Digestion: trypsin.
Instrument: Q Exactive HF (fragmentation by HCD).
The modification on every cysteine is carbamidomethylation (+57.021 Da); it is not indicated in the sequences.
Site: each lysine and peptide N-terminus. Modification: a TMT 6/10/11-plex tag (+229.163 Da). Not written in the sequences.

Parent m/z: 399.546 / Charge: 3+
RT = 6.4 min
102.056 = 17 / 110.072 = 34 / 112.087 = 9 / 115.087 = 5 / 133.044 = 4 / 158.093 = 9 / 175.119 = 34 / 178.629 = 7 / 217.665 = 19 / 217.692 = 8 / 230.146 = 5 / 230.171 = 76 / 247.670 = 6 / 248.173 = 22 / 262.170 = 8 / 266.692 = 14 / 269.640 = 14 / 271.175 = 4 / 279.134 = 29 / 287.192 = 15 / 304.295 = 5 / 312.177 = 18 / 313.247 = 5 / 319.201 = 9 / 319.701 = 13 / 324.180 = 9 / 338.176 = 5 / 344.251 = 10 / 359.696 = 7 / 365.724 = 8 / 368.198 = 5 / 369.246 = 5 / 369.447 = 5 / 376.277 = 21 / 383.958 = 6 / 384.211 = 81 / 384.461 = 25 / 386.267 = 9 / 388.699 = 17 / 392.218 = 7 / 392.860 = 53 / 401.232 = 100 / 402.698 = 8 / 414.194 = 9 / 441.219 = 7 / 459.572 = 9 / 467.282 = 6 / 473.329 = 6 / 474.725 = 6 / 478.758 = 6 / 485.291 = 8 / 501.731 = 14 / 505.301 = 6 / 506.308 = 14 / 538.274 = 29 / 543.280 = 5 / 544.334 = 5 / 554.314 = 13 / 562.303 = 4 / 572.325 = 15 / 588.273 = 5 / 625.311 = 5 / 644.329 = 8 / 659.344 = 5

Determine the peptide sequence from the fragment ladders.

Neutral precursor mass: 1195.616 Da, from m/z 399.546 at charge 3+.

y ions: C-terminus first, starting mass water plus a proton (19.018):
y1 175.119: +156.101 = R
y2 312.177: +137.058 = H
y3 441.219: +129.042 = E
y4 538.274: +97.055 = P
y5 625.311: +87.037 = S
MH+ minus the last y ion: 571.31 = a gap, not read here

b fragments, read from the N-terminus, starting with one proton (1.007):
b1 287.192: +286.185 = G with the terminal +229.16
b3 485.291: +198.099 = a gap that may be P + T (this step gives no order)
b4 572.325: +87.034 = S

Partial sequence: G{198.099}SSPEHR.

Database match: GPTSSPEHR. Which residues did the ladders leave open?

Gap 198.099 -> PT (198.100)
Total: 1195.615 Da calculated, 1195.616 Da from the precursor.

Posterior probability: 99%
Peak annotations:
230.17 → whole tag
175.12 → y1
110.07 → Imm-H
538.27 → y4
312.18 → y2
102.06 → Imm-E
287.19 → b1
572.33 → b4
269.64 → y4 2+
554.31 → b4-H2O
112.09 → Imm-R-NH3
158.09 → y1-NH3
485.29 → b3
441.22 → y3
467.28 → b3-H2O
625.31 → y5